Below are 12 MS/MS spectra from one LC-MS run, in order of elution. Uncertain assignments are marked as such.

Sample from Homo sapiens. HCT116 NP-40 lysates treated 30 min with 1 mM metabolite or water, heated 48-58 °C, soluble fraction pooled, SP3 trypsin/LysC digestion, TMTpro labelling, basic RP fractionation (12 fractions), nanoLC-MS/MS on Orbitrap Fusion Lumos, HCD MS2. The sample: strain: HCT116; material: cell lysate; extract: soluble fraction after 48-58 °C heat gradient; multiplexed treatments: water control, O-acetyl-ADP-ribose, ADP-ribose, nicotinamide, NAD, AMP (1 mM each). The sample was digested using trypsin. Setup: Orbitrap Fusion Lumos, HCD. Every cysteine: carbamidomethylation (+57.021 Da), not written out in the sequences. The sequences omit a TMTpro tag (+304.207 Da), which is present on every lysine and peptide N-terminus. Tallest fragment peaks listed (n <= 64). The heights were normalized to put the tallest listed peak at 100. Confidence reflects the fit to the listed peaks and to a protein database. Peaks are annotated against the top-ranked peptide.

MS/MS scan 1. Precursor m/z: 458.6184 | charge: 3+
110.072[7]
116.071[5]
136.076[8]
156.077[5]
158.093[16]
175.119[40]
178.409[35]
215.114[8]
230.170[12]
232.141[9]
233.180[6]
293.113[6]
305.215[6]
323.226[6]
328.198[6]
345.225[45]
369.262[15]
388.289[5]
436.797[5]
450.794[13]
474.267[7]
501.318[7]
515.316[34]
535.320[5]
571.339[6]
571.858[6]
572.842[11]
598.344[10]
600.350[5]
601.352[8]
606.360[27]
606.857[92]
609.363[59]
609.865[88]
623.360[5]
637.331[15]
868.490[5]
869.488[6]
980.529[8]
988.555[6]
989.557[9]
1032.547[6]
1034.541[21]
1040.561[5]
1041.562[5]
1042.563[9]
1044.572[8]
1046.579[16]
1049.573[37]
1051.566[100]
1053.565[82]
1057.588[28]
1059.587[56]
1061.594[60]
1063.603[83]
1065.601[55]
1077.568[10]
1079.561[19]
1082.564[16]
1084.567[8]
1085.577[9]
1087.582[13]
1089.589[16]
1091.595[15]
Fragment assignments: none
Best hit: unassigned

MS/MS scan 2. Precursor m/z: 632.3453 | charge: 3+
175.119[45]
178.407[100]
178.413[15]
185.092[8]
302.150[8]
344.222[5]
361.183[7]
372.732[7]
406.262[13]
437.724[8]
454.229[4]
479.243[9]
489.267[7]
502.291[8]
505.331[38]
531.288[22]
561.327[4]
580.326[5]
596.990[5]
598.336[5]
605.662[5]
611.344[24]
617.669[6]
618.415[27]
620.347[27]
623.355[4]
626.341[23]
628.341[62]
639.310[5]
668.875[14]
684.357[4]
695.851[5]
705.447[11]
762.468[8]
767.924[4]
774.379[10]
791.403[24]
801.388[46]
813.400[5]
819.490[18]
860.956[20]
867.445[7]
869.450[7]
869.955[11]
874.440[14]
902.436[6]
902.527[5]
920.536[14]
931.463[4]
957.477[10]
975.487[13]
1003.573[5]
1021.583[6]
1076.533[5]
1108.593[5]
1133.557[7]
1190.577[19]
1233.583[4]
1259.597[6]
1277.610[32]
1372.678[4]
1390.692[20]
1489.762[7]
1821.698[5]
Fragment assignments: none
Best hit: none found

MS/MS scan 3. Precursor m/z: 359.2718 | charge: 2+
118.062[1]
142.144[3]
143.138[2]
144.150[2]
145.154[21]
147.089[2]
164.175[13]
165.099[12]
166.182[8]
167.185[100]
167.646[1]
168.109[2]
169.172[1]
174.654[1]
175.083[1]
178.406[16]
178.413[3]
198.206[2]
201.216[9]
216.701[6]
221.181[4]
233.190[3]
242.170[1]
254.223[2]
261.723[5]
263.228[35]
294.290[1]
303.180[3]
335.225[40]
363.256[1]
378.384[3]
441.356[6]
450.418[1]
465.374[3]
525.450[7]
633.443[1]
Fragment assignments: none
Best hit: no peptide assigned

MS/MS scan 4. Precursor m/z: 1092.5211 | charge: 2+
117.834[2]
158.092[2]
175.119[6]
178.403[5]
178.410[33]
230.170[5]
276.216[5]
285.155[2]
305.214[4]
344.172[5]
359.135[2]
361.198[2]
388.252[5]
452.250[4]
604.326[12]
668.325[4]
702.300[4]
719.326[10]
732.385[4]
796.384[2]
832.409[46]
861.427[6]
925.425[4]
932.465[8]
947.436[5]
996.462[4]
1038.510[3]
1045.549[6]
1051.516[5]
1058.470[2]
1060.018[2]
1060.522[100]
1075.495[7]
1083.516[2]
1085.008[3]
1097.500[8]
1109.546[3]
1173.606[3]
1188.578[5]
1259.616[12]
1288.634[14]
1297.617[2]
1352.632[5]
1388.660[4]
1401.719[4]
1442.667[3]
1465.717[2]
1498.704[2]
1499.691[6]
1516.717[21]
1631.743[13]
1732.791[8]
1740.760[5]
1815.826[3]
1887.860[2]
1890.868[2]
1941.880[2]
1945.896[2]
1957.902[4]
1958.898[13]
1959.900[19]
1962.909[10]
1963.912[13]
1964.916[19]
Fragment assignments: none
Best hit: unassigned

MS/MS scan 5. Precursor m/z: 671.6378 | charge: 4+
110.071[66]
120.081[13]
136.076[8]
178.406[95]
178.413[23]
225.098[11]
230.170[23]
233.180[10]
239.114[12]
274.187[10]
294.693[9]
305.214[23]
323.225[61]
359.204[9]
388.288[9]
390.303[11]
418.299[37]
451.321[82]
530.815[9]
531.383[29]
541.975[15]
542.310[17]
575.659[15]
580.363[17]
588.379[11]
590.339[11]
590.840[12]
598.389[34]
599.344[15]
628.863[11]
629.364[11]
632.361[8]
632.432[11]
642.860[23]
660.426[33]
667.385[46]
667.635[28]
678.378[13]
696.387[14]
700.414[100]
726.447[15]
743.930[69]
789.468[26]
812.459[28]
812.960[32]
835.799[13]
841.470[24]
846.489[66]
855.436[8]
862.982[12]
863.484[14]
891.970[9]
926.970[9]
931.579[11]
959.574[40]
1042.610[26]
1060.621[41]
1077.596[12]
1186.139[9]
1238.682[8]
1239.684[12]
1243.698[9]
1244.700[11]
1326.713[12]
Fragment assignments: none
Best hit: no peptide assigned

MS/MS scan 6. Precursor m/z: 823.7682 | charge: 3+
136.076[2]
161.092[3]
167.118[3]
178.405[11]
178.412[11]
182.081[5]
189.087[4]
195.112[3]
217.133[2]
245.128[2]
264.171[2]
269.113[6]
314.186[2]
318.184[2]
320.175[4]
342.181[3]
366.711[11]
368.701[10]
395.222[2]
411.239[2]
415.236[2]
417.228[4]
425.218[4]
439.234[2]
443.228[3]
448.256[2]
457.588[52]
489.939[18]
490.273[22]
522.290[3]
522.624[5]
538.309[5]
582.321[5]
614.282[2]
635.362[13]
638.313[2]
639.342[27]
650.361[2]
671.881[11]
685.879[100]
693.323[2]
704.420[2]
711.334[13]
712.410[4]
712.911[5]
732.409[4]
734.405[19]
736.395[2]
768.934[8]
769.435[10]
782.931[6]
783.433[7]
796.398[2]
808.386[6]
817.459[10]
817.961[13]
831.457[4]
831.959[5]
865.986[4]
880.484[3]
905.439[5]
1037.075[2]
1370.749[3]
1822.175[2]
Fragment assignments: none
Best hit: unknown

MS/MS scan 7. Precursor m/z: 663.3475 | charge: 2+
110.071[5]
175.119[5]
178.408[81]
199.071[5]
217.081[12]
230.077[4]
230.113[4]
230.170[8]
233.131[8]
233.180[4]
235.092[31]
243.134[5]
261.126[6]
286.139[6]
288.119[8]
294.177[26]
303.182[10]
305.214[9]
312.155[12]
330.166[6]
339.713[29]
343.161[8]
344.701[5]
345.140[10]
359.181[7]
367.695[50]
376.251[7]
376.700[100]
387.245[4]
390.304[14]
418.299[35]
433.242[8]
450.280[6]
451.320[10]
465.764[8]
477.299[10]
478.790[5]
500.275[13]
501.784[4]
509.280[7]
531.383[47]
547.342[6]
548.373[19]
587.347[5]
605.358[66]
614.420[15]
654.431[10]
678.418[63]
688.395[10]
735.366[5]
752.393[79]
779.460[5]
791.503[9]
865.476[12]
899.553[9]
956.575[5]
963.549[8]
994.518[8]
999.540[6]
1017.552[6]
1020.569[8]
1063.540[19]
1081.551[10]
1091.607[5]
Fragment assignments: none
Best hit: none found

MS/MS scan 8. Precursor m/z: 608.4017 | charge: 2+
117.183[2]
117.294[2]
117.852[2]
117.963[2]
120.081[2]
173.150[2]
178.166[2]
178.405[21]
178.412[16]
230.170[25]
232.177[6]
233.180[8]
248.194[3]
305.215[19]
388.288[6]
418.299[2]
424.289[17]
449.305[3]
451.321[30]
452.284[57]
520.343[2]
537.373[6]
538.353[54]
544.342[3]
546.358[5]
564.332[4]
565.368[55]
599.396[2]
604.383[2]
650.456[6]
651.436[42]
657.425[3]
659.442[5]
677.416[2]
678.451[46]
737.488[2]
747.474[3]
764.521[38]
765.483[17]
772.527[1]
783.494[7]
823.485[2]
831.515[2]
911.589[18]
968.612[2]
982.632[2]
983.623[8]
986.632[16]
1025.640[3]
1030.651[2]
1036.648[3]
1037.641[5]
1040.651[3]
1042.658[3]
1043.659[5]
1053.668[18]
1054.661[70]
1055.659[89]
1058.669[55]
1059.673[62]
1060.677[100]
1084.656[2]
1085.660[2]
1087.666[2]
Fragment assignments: none
Best hit: no confident match

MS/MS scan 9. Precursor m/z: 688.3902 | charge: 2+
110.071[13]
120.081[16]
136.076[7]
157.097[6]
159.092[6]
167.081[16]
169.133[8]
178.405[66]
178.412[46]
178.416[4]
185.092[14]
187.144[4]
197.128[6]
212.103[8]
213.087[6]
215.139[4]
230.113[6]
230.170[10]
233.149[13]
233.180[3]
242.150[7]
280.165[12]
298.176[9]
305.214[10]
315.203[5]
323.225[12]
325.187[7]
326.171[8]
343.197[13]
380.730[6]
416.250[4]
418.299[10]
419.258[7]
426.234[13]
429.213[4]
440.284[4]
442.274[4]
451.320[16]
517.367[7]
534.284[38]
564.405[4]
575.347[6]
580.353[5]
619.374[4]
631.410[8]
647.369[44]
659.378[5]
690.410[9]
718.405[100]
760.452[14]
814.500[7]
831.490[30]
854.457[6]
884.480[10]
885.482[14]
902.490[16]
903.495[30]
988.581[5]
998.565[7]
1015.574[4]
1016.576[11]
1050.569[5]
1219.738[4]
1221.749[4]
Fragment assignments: 215.139 (y2-H2O) | 233.149 (y2) | 280.165 (int. PSL-H2O) | 298.176 (int. PSL) | 305.214 (intact tag) | 343.197 (y3-H2O) | 419.258 (b1) | 426.234 (int. PSLQ) | 534.284 (b2) | 619.374 (a3) | 647.369 (b3) | 690.410 (a4) | 718.405 (b4) | 884.480 (b6-H2O) | 902.490 (b6) | 1015.574 (b7)
Best hit: NDLAPSLQTL
Probability correct: 90%
Not ruled out: none in contention
PTMs: only the fixed ones | Chemical formula: C54[13C]7H103N13[15N]2O20 | Monoisotopic mass: 1374.7679 Da | Share of listed intensity explained: 38% | Protein: Isoform 2 of Acyl-coenzyme A thioesterase 11 (ACOT11, Q8WXI4-2)

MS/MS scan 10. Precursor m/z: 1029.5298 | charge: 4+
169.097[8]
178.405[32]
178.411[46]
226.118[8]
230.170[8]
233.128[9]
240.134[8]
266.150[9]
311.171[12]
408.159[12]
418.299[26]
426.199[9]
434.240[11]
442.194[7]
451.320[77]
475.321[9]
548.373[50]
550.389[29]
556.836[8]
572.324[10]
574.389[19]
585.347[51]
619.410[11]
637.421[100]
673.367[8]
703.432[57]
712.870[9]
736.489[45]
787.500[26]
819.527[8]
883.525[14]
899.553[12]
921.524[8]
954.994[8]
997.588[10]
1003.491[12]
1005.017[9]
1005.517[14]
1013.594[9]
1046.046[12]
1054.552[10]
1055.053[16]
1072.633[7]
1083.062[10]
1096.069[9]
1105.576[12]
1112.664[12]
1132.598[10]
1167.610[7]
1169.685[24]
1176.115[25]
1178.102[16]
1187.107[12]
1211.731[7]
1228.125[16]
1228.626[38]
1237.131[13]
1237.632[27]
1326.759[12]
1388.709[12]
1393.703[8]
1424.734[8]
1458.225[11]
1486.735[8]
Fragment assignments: none
Best hit: unassigned
Several fragments fit a peptide of similar m/z: GLVEPVNVVDNGDGTHTVTYTPSQEGPYM(+15.99)VSVK/4 at m/z 1029.28, with 451.320 (y1) | 475.321 (b2) | 550.389 (y2) | 574.389 (b3) | 637.421 (y3) | 703.432 (b4) | 736.489 (y4) | 883.525 (y5) | 899.553 (b6) | 1013.594 (b7) | 1112.664 (b8) | 1211.731 (b9) | 1326.759 (b10)

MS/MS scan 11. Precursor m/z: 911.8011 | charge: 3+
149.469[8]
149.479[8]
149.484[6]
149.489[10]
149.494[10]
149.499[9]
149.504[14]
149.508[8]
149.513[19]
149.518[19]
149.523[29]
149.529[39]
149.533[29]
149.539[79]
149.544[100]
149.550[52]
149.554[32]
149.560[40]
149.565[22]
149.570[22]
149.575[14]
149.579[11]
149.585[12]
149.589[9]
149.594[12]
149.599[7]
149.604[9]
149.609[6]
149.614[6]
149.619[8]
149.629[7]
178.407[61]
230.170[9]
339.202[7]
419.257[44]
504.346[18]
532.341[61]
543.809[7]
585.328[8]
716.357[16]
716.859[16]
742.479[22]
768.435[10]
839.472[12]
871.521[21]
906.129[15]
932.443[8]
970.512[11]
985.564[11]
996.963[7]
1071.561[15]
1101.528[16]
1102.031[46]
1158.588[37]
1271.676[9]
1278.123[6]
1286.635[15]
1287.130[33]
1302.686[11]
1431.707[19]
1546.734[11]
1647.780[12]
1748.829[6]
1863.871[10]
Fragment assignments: none
Best hit: not identified

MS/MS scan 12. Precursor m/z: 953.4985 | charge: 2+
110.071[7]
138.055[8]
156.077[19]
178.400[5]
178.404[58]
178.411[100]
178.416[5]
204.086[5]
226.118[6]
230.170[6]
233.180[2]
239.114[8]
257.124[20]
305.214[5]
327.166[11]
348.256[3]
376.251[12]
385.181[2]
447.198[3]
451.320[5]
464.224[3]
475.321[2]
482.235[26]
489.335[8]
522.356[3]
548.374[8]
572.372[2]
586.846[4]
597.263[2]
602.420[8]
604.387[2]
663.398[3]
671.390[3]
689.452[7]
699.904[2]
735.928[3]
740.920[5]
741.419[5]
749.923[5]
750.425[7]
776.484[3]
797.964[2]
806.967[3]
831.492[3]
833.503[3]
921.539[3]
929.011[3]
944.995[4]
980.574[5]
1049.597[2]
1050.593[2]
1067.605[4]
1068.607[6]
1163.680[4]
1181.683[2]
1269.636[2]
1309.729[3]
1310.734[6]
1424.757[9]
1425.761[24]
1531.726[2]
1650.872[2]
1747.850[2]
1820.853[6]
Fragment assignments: none
Best hit: unknown